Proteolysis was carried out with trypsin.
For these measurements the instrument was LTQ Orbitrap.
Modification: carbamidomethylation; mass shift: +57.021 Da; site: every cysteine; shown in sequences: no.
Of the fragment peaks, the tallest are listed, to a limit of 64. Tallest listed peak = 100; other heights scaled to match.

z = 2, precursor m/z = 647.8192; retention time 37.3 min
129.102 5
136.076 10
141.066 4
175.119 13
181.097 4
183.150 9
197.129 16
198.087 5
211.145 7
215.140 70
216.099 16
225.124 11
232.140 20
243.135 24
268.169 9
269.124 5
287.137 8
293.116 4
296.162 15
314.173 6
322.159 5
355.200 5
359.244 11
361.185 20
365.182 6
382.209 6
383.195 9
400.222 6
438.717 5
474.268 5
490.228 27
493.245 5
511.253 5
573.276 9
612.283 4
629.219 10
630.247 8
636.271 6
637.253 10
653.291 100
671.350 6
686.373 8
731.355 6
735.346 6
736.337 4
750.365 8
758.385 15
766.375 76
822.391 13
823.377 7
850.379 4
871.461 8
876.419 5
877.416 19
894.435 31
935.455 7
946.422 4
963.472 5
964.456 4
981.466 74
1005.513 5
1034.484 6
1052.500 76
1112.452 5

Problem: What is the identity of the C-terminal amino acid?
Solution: It is arginine (R).

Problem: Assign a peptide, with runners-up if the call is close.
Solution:
* ELASQIYEEGR (0.99)

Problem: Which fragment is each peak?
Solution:
- 175.12: y1
- 232.14: y2
- 361.19: y3
- 490.23: y4
- 653.29: y5
- 766.38: y6
- 894.44: y7
- 981.47: y8
- 1052.50: y9
- 243.14: b2
- 314.17: b3
- 876.42: y7-H2O
- 877.42: y7-NH3
- 438.72: y7-H2O++
- 1034.48: y9-H2O
- 225.12: b2-H2O
- 296.16: b3-H2O
- 383.20: b4-H2O
- 511.25: b5-H2O
- 215.14: a2
- 198.09: internal SQ-H2O
- 216.10: internal SQ
- 269.12: internal ASQ-H2O
- 287.14: internal ASQ
- 293.12: internal YE
- 400.22: internal LASQ
- 136.08: Imm-Y

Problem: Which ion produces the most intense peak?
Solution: The ion y5 accounts for m/z 653.291: the last 5 residues (YEEGR), charge 1+.

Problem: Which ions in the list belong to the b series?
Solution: b2 and b3.

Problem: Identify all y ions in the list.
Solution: y1, y2, y3, y4, y5, y6, y7, y8 and y9.